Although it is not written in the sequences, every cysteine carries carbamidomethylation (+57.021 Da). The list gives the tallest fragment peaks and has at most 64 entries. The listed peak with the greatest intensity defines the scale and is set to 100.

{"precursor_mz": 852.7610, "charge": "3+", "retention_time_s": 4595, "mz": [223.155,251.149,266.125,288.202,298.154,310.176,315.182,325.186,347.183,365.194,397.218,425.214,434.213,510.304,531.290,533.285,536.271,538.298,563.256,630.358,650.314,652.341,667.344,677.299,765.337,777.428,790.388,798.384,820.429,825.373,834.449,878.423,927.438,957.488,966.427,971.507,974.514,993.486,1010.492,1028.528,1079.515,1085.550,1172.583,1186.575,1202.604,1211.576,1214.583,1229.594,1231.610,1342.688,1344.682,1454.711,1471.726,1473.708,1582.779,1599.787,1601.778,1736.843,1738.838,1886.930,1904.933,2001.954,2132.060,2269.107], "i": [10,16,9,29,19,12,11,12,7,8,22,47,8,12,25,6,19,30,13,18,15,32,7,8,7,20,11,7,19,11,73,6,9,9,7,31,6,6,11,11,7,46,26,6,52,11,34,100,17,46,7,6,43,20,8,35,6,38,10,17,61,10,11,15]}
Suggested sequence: SSIHLNPAHQEIGSGGHGFVGGEIR [near certain]
Formula: C110H170N36O35 | Calculated mass: 2555.2629 Da | Bond coverage: 17 of 24 | Precursor neutral mass: 2555.261 Da
Fragment annotation:
1229.594	y13
834.449	y8
1904.933	y19
425.214	b4
1085.550	b10
1342.688	y14
1471.726	b14
1736.843	y17
1599.787	y16
1214.583	b11
652.341	b6
971.507	y9
538.298	b5
288.202	y2
1172.583	y12
531.290	y5
397.218	a4
777.428	y7
820.429	b8
630.358	y6
1886.930	y19-H2O
251.149	internal IH
563.256	internal PAHQE
510.304	a5
325.186	internal LNP
1028.528	y10
2132.060	y21
2001.954	y20-NH3
223.155	internal IH-CO
266.125	internal HQ
957.488	b9
365.194	internal HLN
434.213	internal PAHQ
1582.779	y16-NH3
1454.711	b14-NH3

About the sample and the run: Sampled organism(s): Schistosoma mansoni. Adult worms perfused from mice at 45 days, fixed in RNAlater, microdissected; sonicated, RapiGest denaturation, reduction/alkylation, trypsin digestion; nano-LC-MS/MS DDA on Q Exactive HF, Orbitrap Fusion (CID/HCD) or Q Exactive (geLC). Proteins were proteolysed with trypsin.